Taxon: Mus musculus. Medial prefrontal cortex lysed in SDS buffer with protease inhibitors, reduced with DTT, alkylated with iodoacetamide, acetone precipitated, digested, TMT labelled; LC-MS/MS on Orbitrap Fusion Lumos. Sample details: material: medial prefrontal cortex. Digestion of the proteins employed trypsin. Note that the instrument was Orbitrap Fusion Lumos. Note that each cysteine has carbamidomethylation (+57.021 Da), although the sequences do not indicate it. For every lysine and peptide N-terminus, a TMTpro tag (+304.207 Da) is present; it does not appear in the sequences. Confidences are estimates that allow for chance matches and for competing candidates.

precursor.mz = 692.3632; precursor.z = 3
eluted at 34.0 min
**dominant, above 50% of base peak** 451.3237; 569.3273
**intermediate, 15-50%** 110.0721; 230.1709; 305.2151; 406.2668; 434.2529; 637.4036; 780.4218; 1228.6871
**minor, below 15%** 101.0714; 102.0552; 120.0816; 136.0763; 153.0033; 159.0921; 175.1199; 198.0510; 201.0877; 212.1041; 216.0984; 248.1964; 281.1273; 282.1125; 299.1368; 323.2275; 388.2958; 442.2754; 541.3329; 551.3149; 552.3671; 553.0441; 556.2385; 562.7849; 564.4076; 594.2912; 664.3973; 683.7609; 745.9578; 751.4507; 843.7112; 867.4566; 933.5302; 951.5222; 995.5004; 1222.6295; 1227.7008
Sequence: TYPNSQEAENWK - confident
Calculated monoisotopic mass: 2074.0617 Da | Bond coverage: 9 of 11 | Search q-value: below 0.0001 | Protein's organism: Mus musculus | Observed mass: 2074.068 Da | Order taken from the database: P3-N4, A8-E9
Peak identities: 451.32: y1+, 637.40: y2+, 751.45: y3+, 951.52: y5+, 406.27: b1+, 569.33: b2+, 780.42: b4+, 867.46: b5+, 995.50: b6+, 551.31: b2-H2O+, 541.33: a2+, 201.09: internal EA, 212.10: internal PN, 216.10: internal SQ, 281.13: internal PNS-H2O, 299.14: internal PNS, 556.24: internal PNSQE, 101.07: immonium Q, 102.06: immonium E, 136.08: immonium Y, 159.09: immonium W, 305.22: intact tag